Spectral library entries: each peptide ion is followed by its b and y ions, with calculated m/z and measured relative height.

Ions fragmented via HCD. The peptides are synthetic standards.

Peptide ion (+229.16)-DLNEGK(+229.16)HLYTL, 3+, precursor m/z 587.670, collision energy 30
233.15 14 [y2]
345.20 7 [b1]
396.21 5 [y3]
458.28 2 [b2]
530.82 5 [y7^2]
558.33 84 [b6^2]
572.32 9 [b3]
626.86 100 [b7^2]
646.36 5 [y5]
683.40 25 [b8^2]
701.37 7 [b4]
764.93 5 [b9^2]

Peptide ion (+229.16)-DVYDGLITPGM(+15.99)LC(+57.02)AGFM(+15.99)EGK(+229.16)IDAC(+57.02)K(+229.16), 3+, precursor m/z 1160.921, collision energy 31
345.20 17 [b1]
376.28 17 [y1]
444.27 17 [b2]
536.31 8 [y2]
607.34 58 [y3]
625.37 25 [y7^2]
722.37 100 [y4]
779.38 17 [b5]
835.45 17 [y5]
865.45 8 [y11^2]
892.46 42 [b6]
1005.55 67 [b7]
1106.59 75 [b8]
1188.09 42 [y17^2]
1238.61 25 [y18^2]
1249.73 8 [y7]
1380.20 17 [y21^2]

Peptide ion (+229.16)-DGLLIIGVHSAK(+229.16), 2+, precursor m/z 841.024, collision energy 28
345.20 40 [b1]
376.28 45 [y1]
402.22 21 [b2]
414.25 2 [y6^2]
447.31 29 [y2]
470.79 4 [y7^2]
515.30 66 [b3]
527.33 2 [y8^2]
534.34 58 [y3]
574.36 4 [b9^2]
583.88 3 [y9^2]
617.87 4 [b10^2]
628.39 100 [b4]
653.39 5 [b11^2]
668.93 6 [y11^2]
671.40 68 [y4]
741.47 92 [b5]
770.47 15 [y5]
827.49 80 [y6]
854.55 51 [b6]
911.58 45 [b7]
940.58 65 [y7]
1010.64 40 [b8]
1053.66 33 [y8]
1147.70 17 [b9]
1166.75 21 [y9]
1279.83 3 [y10]
1305.77 6 [b11]
1336.85 14 [y11]

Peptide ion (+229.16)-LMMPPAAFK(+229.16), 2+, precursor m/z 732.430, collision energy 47
343.25 100 [b1]
376.28 22 [y1]
474.29 66 [b2]
523.34 13 [y2]
594.38 12 [y3]
605.34 15 [b3]
665.42 5 [y4]
702.39 4 [b4]
762.47 13 [y5]
859.52 10 [y6]

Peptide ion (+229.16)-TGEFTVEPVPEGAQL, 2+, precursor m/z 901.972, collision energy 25
260.16 14 [y2]
331.20 1 [y3]
388.22 4 [y4]
517.28 3 [b3]
614.31 100 [y6]
664.35 3 [b4]
765.40 6 [b5]
810.44 11 [y8]
864.47 20 [b6]
939.48 5 [y9]
993.51 37 [b7]
1090.56 6 [b8]
1189.63 79 [b9]
1415.73 4 [b11]
1472.75 2 [b12]
1543.78 6 [b13]

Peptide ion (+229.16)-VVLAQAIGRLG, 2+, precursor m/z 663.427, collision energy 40
189.12 13 [y2]
329.24 100 [b1]
345.22 7 [y3]
402.25 14 [y4]
428.31 71 [b2]
515.33 9 [y5]
541.39 60 [b3]
569.37 28 [b9^2]
586.37 17 [y6]
612.43 49 [b4]
625.91 2 [b10^2]
714.43 14 [y7]
740.49 43 [b5]
785.46 30 [y8]
811.52 46 [b6]
898.55 35 [y9]
924.61 8 [b7]
981.63 7 [b8]
997.62 51 [y10]

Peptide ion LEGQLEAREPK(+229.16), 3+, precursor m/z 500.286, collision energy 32
243.13 17 [b2]
300.16 3 [b3]
376.28 4 [y1]
379.74 1 [y4^2]
415.26 13 [y5^2]
428.21 1 [b4]
473.33 8 [y2]
479.78 11 [y6^2]
536.32 19 [y7^2]
600.35 5 [y8^2]
602.37 1 [y3]
628.86 100 [y9^2]
693.38 41 [y10^2]

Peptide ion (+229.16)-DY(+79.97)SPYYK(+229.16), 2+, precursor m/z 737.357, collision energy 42
345.20 100 [b1]
376.28 84 [y1]
539.34 61 [y2]
588.23 36 [b2]
675.26 53 [b3]
702.40 11 [y3]
772.31 6 [b4]
799.46 53 [y4]
886.49 12 [y5]
935.37 20 [b5]
1098.44 6 [b6]
1129.52 5 [y6]

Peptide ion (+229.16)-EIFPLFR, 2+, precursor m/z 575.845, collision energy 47
175.12 67 [y1]
322.19 10 [y2]
340.20 3 [y5^2]
359.21 87 [b1]
435.27 2 [y3]
472.30 100 [b2]
532.32 24 [y4]
619.37 94 [b3]
679.39 8 [y5]
716.42 7 [b4]
792.48 11 [y6]
829.50 5 [b5]